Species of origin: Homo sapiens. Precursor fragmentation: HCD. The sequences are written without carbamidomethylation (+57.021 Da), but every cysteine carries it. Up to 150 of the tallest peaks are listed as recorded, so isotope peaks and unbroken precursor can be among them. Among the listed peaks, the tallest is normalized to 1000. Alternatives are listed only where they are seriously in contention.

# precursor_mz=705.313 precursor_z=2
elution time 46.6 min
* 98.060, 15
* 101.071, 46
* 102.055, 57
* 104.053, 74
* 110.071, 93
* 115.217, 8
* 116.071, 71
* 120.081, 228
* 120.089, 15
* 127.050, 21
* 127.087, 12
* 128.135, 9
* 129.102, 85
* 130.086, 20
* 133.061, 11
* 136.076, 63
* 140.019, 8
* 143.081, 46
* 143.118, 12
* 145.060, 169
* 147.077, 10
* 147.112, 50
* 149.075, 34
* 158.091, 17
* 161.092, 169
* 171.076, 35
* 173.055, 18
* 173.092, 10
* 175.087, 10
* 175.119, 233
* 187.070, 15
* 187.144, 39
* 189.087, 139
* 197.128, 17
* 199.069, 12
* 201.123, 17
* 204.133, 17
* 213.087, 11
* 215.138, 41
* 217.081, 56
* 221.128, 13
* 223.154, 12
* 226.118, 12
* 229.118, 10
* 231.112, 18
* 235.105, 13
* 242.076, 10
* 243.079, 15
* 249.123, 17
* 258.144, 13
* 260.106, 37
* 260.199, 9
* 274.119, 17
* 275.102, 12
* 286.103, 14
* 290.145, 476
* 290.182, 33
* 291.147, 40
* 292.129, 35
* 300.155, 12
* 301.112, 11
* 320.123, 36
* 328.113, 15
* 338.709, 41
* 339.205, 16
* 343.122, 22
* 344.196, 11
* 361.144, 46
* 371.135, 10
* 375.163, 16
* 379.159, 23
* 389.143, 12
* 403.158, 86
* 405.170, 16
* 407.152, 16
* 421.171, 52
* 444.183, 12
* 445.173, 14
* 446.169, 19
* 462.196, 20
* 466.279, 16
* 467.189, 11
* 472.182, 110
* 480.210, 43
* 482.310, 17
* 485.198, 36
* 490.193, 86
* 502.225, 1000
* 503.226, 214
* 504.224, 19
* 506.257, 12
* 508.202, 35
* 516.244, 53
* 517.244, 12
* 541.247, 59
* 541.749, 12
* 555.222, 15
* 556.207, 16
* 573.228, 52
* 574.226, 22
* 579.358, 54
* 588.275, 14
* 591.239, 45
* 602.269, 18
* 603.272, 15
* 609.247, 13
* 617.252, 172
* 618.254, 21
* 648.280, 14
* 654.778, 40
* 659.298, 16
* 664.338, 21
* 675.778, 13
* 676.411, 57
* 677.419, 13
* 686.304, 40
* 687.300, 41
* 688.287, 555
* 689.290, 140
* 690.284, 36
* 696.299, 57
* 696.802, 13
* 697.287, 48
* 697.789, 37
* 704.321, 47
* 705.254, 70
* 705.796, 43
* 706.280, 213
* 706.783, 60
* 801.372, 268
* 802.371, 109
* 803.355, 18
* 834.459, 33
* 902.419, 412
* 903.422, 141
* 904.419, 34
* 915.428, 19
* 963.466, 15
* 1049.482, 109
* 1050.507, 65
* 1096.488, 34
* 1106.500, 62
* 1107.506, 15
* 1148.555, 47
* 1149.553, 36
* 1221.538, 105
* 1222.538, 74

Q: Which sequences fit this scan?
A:
  TSN[Deamidated]GFTIADPDDR (0.99)

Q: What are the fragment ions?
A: 175.119 (y1) | 290.145 (y2) | 405.170 (y3) | 502.225 (y4) | 617.252 (y5) | 688.287 (y6) | 801.372 (y7) | 902.419 (y8) | 1049.482 (y9) | 1106.500 (y10) | 1221.538 (y11) | 189.087 (b2) | 508.202 (b5) | 609.247 (b6) | 158.091 (y1-NH3) | 485.198 (y4-NH3) | 516.244 (y9-H2O++) | 602.269 (y11-H2O++) | 171.076 (b2-H2O) | 286.103 (b3-H2O) | 343.122 (b4-H2O) | 490.193 (b5-H2O) | 591.239 (b6-H2O) | 161.092 (a2) | 480.210 (a5) | 696.299 (parent-H2O++) | 145.060 (internal N[Deamidated]G-CO) | 173.055 (internal N[Deamidated]G) | 187.070 (internal AD) | 187.144 (internal TI-CO) | 197.128 (internal TI-H2O) | 213.087 (internal DP) | 215.138 (internal TI) | 221.128 (internal FT-CO) | 231.112 (internal FT-H2O) | 249.123 (internal FT) | 300.155 (internal IAD) | 320.123 (internal N[Deamidated]GF) | 328.113 (internal DPD) | 421.171 (internal N[Deamidated]GFT) | 120.081 (immonium F) | 291.147 (y2 M+1) | 503.226 (y4 M+1) | 618.254 (y5 M+1) | 689.290 (y6 M+1) | 696.802 (parent-H2O++ M+1) | 802.371 (y7 M+1) | 903.422 (y8 M+1) | 904.419 (y8 M+2) | 1107.506 (y10 M+1) | 1222.538 (y11 M+1)

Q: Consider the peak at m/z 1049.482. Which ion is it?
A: Ion: y9. m/z: 1049.482. Corresponds to the last 9 residues (FTIADPDDR), charge 1+.

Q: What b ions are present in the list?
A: b2, b5 and b6.